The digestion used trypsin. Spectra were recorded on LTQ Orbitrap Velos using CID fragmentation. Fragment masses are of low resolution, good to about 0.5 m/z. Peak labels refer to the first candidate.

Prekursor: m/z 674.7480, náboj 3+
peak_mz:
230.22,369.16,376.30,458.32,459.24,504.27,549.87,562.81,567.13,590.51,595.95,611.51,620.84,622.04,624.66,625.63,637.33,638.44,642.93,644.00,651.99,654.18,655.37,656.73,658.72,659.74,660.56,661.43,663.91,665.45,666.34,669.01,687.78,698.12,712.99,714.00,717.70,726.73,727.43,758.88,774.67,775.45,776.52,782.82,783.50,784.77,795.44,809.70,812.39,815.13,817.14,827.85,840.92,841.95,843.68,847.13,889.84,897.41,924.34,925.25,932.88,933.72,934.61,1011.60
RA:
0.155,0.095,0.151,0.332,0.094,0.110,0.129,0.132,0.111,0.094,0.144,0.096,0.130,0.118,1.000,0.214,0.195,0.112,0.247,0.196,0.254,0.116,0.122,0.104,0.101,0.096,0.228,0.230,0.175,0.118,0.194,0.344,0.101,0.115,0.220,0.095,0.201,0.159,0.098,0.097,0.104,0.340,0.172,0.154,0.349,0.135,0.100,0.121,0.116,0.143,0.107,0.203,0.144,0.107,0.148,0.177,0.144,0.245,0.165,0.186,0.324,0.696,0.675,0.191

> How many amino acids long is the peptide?
12 amino acid residues.

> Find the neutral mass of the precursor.
Neutral mass: 2021.222 Da; formula: (m/z − 1.00728) × 3.

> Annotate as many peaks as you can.
376.30 y1, 590.51 y3, 698.12 y8++, 726.73 y9++, 458.32 b2, 567.13 b6++, 624.66 y7++ or b7++, 775.45 y5 or b5, 669.01 precursor-H2O+++, 459.24 b2 isotope

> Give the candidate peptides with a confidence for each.
(tmt)-LDLGFK(tmt)DGQTIK(tmt) (confidence 0.99)

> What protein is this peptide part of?
Adaptin ear-binding coat-associated protein 2 (Necap2, Q9D1J1), residues 148 to 159.